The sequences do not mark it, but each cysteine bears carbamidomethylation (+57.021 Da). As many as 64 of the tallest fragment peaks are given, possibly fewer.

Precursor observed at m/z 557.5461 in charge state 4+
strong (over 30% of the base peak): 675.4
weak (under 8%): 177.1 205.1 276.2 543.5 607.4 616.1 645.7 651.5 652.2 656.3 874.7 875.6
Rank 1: GFGFVVFKDPSTVDKVLDEK
Confidence in the match: fairly confident, 90%
Also possible: none
Modified residues: none | Chemical formula: C104H159N23O31 | Matched intensity: 88% | Backbone bonds with an ion: 4 of 19 | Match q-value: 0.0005 | Observed mass: 2226.155 Da
Fragment annotation: 276.2 = y2+; 656.3 = y17+++; 675.4 = y18+++; 205.1 = b2+; 607.4 = b6+; 651.5 = b18+++; 177.1 = a2+

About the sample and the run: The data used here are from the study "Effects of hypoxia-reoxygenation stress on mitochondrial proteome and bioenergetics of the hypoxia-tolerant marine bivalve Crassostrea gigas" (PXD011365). Origin (species): Magallana gigas. Conditions of this sample: material: gill mitochondria; extract: phosphoprotein-enriched mitochondrial proteins. Digested with trypsin. Fragment tolerance: 0.5 m/z.